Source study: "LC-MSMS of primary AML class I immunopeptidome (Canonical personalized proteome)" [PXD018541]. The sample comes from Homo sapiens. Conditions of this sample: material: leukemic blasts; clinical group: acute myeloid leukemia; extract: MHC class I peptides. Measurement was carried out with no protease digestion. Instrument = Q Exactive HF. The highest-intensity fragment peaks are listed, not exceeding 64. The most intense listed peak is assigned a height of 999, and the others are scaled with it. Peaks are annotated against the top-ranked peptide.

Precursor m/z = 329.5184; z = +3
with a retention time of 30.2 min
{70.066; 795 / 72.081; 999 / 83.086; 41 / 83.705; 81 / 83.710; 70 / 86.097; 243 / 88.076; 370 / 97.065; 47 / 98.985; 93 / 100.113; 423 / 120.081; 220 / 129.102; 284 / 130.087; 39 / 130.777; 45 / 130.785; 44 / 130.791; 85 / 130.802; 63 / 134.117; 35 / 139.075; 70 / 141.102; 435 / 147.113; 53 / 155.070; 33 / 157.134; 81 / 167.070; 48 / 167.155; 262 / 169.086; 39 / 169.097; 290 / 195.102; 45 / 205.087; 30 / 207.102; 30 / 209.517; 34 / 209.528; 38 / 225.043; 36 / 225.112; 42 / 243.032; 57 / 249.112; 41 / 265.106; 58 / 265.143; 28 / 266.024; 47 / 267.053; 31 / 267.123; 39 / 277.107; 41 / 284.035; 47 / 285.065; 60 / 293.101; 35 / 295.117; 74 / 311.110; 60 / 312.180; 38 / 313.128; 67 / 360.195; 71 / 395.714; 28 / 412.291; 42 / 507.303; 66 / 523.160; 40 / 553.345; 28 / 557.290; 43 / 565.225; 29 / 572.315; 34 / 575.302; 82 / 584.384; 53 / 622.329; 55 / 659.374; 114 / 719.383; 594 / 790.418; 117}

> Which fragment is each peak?
imm(V) (72.081), imm(P) (70.066), y6+ (719.383), imm(F) (120.081), y7+ (790.418), y6++ (360.195), y4+ (507.303), y5+ (622.329), y7++ (395.714)

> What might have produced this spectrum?
VPAPDRKGF
Confidence: very high
Alternatives: none

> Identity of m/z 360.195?
The signal at m/z 360.195 is annotated y6++: the last 6 residues (PDRKGF), charge 2+.